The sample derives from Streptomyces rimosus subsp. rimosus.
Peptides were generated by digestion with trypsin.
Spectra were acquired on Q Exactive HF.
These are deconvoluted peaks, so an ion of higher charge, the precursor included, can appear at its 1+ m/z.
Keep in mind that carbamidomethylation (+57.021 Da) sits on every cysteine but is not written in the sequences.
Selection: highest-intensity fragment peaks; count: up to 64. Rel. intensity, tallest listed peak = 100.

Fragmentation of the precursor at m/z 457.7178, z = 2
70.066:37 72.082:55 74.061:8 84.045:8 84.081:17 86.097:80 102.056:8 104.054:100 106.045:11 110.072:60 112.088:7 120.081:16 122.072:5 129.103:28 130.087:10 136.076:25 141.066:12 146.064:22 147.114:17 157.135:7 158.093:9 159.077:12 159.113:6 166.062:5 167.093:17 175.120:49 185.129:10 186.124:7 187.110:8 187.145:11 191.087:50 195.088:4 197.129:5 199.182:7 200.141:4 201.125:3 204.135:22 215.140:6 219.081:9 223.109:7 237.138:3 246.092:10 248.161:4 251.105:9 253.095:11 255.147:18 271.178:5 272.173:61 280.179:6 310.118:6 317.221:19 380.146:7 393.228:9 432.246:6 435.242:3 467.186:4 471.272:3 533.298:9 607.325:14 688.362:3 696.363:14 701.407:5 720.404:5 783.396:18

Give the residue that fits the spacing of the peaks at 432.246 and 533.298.
The interval measures 101.052 and matches threonine (T), residue mass 101.048.

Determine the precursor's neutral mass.
Evaluating 2 × (m/z − 1.00728) gives 913.421 Da.

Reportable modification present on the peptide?
Nope.

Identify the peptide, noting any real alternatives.
MSYTDLGK
Match confidence: 99%
Other contenders: -

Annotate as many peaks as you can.
immonium M 104.054
immonium L/I 86.097
a2 191.087
y1-H2O 129.103
immonium Y 136.076
y2 204.135
y3 317.221
y7 783.396
y1 147.114
immonium K-NH3 84.081
y6 696.363
y1-NH3 130.087
y5 533.298
b2 219.081
immonium T 74.061
y2-NH3 187.110
int(YTD) 380.146
y2-H2O 186.124
y4 432.246

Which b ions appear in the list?
b2.

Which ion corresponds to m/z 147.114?
The m/z 147.114 peak is y1, meaning the last residue (K), charge 1+.

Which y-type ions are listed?
y1, y2, y3, y4, y5, y6 and y7.

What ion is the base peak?
That peak, m/z 104.054, is immonium M: the immonium ion of methionine.